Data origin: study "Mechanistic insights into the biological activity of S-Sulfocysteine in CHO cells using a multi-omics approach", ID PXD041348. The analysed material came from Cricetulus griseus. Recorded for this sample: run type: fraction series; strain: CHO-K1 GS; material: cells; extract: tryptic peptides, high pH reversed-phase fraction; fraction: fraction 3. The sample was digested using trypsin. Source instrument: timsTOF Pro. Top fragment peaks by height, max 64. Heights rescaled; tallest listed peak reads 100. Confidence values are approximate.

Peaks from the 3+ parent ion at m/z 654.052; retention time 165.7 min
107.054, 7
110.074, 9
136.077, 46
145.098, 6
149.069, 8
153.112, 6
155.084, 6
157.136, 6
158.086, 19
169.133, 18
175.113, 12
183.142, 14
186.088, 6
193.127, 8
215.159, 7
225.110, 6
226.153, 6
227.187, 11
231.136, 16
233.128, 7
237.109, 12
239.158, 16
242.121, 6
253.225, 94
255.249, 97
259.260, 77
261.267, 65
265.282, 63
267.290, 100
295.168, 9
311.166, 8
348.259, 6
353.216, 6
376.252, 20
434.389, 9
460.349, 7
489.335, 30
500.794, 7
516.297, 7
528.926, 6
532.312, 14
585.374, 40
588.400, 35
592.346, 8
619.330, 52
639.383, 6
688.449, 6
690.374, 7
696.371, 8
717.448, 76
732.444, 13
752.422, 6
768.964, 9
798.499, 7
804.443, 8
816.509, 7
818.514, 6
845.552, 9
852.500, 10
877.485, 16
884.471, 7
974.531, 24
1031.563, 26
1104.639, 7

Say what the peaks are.
585.374 -> y_5, 877.485 -> y_7, 974.531 -> y_8, 1031.563 -> y_9, 376.252 -> b_1, 489.335 -> b_2, 588.400 -> b_3, 717.448 -> b_4, 816.509 -> b_5, 798.499 -> b_5-H2O, 348.259 -> a_1, 136.077 -> Y immonium

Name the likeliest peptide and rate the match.
* (tmtpro)-ALVEVLGPYEPLLSR, high

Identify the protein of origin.
Protein FAM134C (Retreg3, G3HLX9), residues 41 to 55.

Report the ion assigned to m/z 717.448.
The ion observed at m/z 717.448 is b_4. It represents the first 4 residues (ALVE), charge 1+.

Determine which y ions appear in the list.
y5, y7, y8 and y9.